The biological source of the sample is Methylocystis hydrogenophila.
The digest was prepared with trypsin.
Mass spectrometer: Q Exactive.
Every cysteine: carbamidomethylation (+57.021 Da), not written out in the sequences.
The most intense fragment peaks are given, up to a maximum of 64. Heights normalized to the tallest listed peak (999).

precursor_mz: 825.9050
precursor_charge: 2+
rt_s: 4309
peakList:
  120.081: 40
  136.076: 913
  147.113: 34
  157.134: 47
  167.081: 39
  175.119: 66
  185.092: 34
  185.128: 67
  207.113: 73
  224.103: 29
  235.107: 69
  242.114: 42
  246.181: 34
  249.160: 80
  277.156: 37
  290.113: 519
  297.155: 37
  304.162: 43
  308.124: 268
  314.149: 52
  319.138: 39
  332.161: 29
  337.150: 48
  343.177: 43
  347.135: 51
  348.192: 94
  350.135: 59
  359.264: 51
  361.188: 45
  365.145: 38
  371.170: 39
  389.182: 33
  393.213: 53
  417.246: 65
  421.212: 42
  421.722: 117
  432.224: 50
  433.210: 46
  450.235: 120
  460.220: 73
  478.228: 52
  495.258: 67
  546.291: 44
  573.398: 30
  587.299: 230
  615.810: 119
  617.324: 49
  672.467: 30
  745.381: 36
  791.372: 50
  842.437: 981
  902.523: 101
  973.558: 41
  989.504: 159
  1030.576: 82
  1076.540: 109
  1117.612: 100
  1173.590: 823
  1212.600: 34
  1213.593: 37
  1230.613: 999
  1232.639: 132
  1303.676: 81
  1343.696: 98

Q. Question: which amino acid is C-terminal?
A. The residue is arginine (R).

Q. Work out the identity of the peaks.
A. y1 +R (175.12), y2 +E (304.16), y3 +I (417.25), y4 +E (546.29), y5 +A (617.32), y6 +Q (745.38), y7 +P (842.44), y7^2+ (421.72), y8 +F (989.50), y8^2+ (495.26), y9 +S (1076.54), y10 +P (1173.59), y10^2+ (587.30), y11 +G (1230.61), y11^2+ (615.81), y12 +L (1343.70), b3 +GSY (308.12), b4 +L (421.21), b5 +G (478.23), y11-H2O (1212.60), y11-NH3 (1213.59), b3-H2O (290.11), b5-H2O (460.22), b8-H2O (791.37), a4 (393.21), a5 (450.24), int(PS-H2O) (167.08), int(PS) (185.09), int(SF-CO) (207.11), int(GPS-H2O) (224.10), int(SF) (235.11), int(GPS) (242.11), int(YL-CO) (249.16), int(YL) (277.16), int(PQA) (297.16), int(PSF-H2O) (314.15), int(PSF) (332.16), int(GPSF) (389.18), immonium F (120.08), immonium Y (136.08)

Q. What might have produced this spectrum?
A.
1) GSYLGPSFPQAEIER (99%)

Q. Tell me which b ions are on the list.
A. b3, b4 and b5.

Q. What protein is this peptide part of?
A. Carbamoyltransferase (F7D13_08330, A0ABX6EJJ1, Methylocystis rosea), residues 368 to 382 (other genes whose proteins hold it: 1).

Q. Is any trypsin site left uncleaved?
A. It has none.